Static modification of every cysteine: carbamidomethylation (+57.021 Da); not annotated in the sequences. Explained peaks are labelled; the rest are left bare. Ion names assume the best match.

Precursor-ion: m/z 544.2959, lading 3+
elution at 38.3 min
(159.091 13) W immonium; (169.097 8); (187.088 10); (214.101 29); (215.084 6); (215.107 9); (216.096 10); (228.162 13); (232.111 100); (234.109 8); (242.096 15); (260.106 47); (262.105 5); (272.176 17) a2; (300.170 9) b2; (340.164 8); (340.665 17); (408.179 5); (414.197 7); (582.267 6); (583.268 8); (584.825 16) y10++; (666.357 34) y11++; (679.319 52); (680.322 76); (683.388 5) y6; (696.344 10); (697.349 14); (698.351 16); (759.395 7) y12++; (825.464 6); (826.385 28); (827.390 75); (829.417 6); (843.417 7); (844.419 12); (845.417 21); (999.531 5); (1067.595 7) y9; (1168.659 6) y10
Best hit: LWYTLDRPPVGWK
Posterior probability: 0.90
PTMs: none
Elemental formula: C80H115N19O18
Mass error: -0.5 ppm
Share of listed intensity explained: 15%
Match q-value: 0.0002
Protein match: NADH-cytochrome b5 reductase (CYB5R2, F7DV24)
Protein's organism: Equus caballus
Measured neutral mass: 1629.866 Da
Order taken from the database: L5-R7, P8-K13

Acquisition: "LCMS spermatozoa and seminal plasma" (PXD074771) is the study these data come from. organism=Equus caballus. Paired proteomic comparison of seminal plasma and spermatozoa fractions obtained from the same ejaculates of adult stallions. The aim is to compare abundance-based functional specialization between the two semen compartments. Sample conditions: material: spermatozoa (semen pellet). Proteins were subjected to digestion with trypsin. Setup: Q Exactive HF, HCD.